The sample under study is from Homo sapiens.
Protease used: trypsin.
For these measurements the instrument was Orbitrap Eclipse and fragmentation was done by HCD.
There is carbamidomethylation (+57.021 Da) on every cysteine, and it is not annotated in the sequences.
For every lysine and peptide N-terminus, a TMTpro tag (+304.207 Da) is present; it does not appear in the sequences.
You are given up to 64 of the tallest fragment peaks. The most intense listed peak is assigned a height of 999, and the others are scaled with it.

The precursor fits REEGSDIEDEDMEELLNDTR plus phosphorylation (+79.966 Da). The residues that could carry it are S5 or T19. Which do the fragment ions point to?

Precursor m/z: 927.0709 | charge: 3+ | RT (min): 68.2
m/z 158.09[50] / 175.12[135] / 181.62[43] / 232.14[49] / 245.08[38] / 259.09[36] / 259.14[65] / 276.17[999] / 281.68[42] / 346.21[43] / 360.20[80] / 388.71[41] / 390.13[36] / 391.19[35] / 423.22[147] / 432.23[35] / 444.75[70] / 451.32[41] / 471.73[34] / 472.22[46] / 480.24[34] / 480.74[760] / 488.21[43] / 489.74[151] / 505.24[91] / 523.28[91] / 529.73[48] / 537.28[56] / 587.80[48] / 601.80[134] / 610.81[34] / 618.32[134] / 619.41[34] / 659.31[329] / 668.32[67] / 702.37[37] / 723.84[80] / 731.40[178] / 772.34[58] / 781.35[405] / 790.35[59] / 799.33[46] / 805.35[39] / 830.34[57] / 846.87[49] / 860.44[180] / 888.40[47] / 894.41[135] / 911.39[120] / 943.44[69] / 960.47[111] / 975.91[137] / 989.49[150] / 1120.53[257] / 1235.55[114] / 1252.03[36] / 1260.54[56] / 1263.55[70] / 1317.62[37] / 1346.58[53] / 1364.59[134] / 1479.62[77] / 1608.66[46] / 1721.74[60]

The site turns out to be S5: REEGS(ph)DIEDEDMEELLNDTR. Ion evidence (y2 at 276.17, y7 at 860.44 and y9 at 1120.53) fits S5, not T19.

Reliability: 99%
Matched peaks: y1 (175.12), y2 (276.17), y3 (391.19), y4 (505.24), y5 (618.32), y6 (731.40), y7 (860.44), y8 (989.49), y9 (1120.53), y10 (1235.55), y11 (1364.59), y12 (1479.62), y13 (1608.66), y14 (1721.74), b3^2+ (360.20), b4^2+ (388.71), b6^2+ (529.73), b11^2+ (830.34), y1-17 (158.09), y2-17 (259.14), y4-17 (488.21), y11-18 (1346.58), b3-17 (702.37), b5-98^2+ (423.22), b6-98 (960.47), b6-98^2+ (480.74), b7-98^2+ (537.28), b8-98^2+ (601.80), b9-98 (1317.62), b9-98^2+ (659.31), b10-98^2+ (723.84), b11-98^2+ (781.35), b12-98^2+ (846.87), b13-98^2+ (911.39), b14-98^2+ (975.91), p-98^3+ (894.41), internal ED (245.08), internal EE (259.09), internal MEE (390.13)